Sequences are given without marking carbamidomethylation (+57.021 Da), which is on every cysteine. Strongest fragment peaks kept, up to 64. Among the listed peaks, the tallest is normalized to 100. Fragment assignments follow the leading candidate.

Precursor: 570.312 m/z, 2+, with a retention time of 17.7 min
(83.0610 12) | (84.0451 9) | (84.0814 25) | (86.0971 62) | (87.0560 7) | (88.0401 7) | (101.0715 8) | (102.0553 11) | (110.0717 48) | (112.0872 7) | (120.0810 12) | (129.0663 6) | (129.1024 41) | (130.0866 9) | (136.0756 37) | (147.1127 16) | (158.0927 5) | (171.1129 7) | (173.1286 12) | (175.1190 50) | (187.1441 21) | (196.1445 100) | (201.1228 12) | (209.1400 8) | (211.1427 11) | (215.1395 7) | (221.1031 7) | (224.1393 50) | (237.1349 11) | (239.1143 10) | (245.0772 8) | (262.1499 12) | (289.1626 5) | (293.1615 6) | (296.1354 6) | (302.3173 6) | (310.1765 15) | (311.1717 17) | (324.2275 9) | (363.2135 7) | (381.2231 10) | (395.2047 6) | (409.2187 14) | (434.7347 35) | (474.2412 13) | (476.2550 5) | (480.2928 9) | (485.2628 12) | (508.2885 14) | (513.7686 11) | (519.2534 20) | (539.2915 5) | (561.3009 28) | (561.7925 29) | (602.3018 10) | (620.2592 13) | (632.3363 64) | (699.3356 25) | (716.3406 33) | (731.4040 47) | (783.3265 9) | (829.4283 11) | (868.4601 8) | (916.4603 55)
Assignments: 175.1190 = y1, 519.2534 = y4, 632.3363 = y5, 731.4040 = y6, 868.4601 = y7, 434.7347 = y7++, 485.2628 = y8++, 513.7686 = y9++, 171.1129 = b2, 409.2187 = b4, 508.2885 = b5, 158.0927 = y1-NH3, 476.2550 = y8-H2O++, 381.2231 = a4, 480.2928 = a5, 561.3009 = parent-H2O++, 561.7925 = parent-NH3++, 296.1354 = internal GTH, 395.2047 = internal GTHV, 84.0451 = E-H2O immonium, 86.0971 = L/I immonium, 87.0560 = N immonium, 102.0553 = E immonium, 110.0717 = H immonium, 112.0872 = R-NH3 immonium
Ranked matches: {"LGTHVLTNER": "99%"}
Explained intensity: 43%; From protein: non-specific serine/threonine protein kinase (QR46_1365, A0A132NY53); Species: Giardia duodenalis; Measured neutral mass: 1138.609 Da

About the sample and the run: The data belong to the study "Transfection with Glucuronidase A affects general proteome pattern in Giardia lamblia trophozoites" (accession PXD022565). The sample derives from Giardia duodenalis assemblage B. Sample conditions: strain: WBC6; material: trophozoites; genotype: wild type (untransfected); medium: modified TYI-S-33. Digestion of the proteins employed trypsin. Instrument: Q Exactive HF, HCD.